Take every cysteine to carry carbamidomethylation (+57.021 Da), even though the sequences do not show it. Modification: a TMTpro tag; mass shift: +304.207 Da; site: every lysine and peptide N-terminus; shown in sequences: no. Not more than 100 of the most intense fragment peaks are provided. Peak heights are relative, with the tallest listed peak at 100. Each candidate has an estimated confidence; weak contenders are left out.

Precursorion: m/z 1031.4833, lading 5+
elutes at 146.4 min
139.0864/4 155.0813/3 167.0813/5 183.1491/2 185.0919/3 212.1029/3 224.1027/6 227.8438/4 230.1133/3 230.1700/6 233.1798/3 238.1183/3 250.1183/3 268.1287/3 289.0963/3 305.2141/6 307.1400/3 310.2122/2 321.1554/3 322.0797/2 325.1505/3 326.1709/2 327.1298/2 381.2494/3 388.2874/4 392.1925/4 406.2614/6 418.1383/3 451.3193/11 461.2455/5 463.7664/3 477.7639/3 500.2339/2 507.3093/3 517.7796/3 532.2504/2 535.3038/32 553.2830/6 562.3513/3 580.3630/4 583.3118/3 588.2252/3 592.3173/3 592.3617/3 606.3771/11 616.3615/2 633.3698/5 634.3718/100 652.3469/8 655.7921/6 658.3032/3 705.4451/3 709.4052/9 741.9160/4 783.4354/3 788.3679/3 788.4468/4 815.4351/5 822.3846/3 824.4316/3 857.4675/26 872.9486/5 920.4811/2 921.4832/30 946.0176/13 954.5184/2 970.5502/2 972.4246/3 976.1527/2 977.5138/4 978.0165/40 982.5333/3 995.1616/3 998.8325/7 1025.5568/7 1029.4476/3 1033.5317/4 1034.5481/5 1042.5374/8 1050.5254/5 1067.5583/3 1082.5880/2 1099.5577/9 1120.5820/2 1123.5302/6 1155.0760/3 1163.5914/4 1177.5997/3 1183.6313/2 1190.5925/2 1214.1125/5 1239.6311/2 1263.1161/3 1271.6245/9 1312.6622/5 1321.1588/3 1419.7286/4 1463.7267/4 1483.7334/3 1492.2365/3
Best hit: TEVPGS[+79.9663]PAGTEGNCQEATGPSTVDTQNEPLDM[+15.9949]KEPDEEK
Conf.: 0.99
Formula: C192[13C]21H342N49[15N]6O85PS2; Mass error: -0.7 ppm; Bonds covered: 23 of 38; Taxon: Homo sapiens
Explained peaks: y1 (451.3193), y2 (580.3630), y3 (709.4052), y4 (824.4316), y5 (921.4832), y5++ (461.2455), y6 (1050.5254), y7++ (741.9160), y8++ (815.4351), y9++ (872.9486), y11++ (978.0165), y11+++ (652.3469), y12++ (1042.5374), y13++ (1099.5577), y14++ (1163.5914), y15++ (1214.1125), y16++ (1271.6245), y17++ (1321.1588), y20++ (1463.7267), y20+++ (976.1527), y21++ (1492.2365), y21+++ (995.1616), b1 (406.2614), b2 (535.3038), b3 (634.3718), b5 (788.4468), b8 (1123.5302), y2-H2O (562.3513), y8-CH4SO++ (783.4354), y10-H2O++ (920.4811), y11-CH4SO++ (946.0176), y12-H2O++ (1033.5317), y13-CH4SO++ (1067.5583), y14-NH3++ (1155.0760), y16-CH4SO++ (1239.6311), y16-NH3++ (1263.1161), b3-H2O (616.3615), b6-H3PO4 (857.4675), b7-H3PO4 (954.5184), b8-H3PO4 (1025.5568), b9-H3PO4 (1082.5880), b10-H3PO4 (1183.6313), b11-H3PO4 (1312.6622), b13-H3PO4 (1483.7334), a2 (507.3093), a3 (606.3771), PG internal (155.0813), PS-H2O internal (167.0813), PS internal (185.0919), TQ-H2O internal (212.1029), TQ internal (230.1133), CQ internal (289.0963), PGS[+79.9663] internal (322.0797), EVP internal (326.1709), CQE internal (418.1383), PSTVD internal (500.2339), PLDM[+15.9949]KE internal (1034.5481), whole tag (305.2141)

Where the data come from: Taxon: Homo sapiens. Sample details: method: TMTpro 18-plex, Orbitrap HCD MS2. Protease used: trypsin. Fragmentation | HCD.